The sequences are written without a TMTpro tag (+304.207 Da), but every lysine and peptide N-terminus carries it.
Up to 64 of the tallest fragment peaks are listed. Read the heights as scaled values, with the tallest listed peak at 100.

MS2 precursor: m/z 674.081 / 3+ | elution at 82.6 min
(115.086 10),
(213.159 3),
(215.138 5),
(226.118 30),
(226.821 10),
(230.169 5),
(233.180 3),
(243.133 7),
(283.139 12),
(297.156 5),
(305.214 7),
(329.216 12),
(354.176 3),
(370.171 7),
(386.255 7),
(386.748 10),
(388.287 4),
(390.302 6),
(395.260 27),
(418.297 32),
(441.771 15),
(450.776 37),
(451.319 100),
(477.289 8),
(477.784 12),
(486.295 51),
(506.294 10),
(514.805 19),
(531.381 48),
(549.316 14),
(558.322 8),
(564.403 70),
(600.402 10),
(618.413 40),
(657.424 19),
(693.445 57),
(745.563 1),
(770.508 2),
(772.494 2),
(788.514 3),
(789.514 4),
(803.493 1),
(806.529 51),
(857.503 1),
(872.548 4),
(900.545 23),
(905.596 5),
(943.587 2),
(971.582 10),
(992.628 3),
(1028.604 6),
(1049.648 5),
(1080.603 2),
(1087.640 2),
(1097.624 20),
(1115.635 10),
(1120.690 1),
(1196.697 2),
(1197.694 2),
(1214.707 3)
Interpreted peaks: internal VL 213.159, internal LE-CO 215.138, internal PQ 226.118, internal LE 243.133, internal GPQ 283.139, internal PQA 297.156, intact tag 305.214, internal GPQA 354.176, internal SGPQ 370.171, a1+ 390.302, b1+ 418.297, y1+ 451.319, b2+ 531.381, y2+ 564.403, b3-H2O+ 600.402, b3+ 618.413, b4-H2O+ 657.424, y3+ 693.445, b5+ 772.494, y4-H2O+ 788.514, y4+ 806.529, a6+ 872.548, b6+ 900.545, y5+ 905.596, a7+ 943.587, b7+ 971.582, y6+ 992.628, b8+ 1028.604, y7+ 1049.648, a9+ 1087.640, b9-H2O+ 1097.624, b9+ 1115.635, y8+ 1120.690, b10-H2O+ 1196.697, b10-H2O+ 13C 1197.694, b10+ 1214.707
Interpretation: ILSGPQAGSVLELK 0.99
Mods: only the fixed ones
Molecular formula: C79[13C]14H160N18[15N]4O26
Bond coverage: 12 of 13
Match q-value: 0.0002
Protein: FHA domain-containing protein (Bd0472, Q6MQJ4)
Location: 6-19
Measured neutral mass: 2019.221 Da

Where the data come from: Species of origin: Bdellovibrio bacteriovorus HD100. Digestion protease: trypsin. Mass spectrometer: Orbitrap Fusion Lumos.